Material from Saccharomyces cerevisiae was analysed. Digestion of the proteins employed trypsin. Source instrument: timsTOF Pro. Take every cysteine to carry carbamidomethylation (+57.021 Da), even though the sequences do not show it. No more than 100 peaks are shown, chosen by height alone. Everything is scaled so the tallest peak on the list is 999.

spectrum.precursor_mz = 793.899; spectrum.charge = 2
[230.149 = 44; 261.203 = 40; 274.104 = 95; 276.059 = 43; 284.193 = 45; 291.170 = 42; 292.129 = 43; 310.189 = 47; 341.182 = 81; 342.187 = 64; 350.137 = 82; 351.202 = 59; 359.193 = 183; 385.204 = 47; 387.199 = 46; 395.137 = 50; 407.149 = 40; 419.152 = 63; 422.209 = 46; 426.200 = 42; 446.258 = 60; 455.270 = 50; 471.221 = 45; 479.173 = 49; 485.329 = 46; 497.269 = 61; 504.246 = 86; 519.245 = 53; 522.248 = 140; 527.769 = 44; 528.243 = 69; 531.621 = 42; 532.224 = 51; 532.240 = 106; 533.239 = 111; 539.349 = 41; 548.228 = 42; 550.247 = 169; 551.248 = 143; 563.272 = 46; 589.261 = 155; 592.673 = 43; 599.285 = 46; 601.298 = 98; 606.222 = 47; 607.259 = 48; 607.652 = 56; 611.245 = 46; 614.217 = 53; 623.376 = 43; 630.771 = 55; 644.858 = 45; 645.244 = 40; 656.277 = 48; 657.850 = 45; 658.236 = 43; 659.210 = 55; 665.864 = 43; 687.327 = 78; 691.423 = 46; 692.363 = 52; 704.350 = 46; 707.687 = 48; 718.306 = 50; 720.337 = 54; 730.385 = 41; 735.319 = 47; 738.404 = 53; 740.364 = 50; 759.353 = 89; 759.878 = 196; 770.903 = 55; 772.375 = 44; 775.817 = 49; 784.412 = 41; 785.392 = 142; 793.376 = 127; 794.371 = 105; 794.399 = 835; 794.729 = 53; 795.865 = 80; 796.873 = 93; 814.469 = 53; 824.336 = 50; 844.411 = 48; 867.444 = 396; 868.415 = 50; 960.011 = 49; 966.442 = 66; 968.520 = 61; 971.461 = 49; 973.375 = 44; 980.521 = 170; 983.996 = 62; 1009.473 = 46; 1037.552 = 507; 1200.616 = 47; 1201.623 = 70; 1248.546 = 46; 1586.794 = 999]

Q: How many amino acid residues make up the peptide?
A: 14 residues long.

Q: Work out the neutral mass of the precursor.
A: Result 1585.783 Da; calc: (m/z − 1.00728) × 2.

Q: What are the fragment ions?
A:
- b3, 274.104
- b5-H2O, 532.240
- b5, 550.247
- b6-H2O, 589.261
- y5, 623.376
- y6, 738.404
- precursor-NH3++, 785.392
- y7, 867.444
- y9, 1037.552
- y10, 1200.616
- y10 isotope, 1201.623
- precursor, 1586.794

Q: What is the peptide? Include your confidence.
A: EGSLYGIEDYTVLK
Reliability: firm, 99%

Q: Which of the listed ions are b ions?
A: b3 and b5.

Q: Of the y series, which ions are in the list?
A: y5, y6, y7, y9 and y10.

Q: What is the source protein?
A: Succinate-semialdehyde dehydrogenase [NADP(+)] (UGA2, P38067), residues 473 to 486.